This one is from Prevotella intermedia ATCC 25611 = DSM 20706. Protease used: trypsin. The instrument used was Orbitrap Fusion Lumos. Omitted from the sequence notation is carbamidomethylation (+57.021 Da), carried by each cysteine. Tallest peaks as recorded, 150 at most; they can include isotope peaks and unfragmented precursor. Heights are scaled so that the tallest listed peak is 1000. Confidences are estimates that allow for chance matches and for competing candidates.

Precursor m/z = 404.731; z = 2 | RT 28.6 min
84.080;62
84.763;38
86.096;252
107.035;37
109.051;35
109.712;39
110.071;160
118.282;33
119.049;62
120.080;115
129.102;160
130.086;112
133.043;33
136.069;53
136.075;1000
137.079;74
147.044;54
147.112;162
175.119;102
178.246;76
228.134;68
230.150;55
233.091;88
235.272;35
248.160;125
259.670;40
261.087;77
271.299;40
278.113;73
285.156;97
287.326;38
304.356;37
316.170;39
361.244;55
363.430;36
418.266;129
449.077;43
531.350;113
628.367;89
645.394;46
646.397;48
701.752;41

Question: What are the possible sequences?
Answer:
#1 YNIGLTK, 0.99

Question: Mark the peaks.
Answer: 147.112 is y1; 248.160 is y2; 361.244 is y3; 418.266 is y4; 531.350 is y5; 645.394 is y6; 278.113 is b2; 129.102 is y1-H2O; 130.086 is y1-NH3; 230.150 is y2-H2O; 628.367 is y6-NH3; 261.087 is b2-NH3; 228.134 is int(NI); 285.156 is int(NIG); 84.080 is imm K-NH3; 86.096 is imm L/I; 136.075 is imm Y; 137.079 is imm Y+i

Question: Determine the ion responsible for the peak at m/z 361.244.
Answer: mz=361.244; ion=y3; description=the last 3 residues (LTK), charge 1+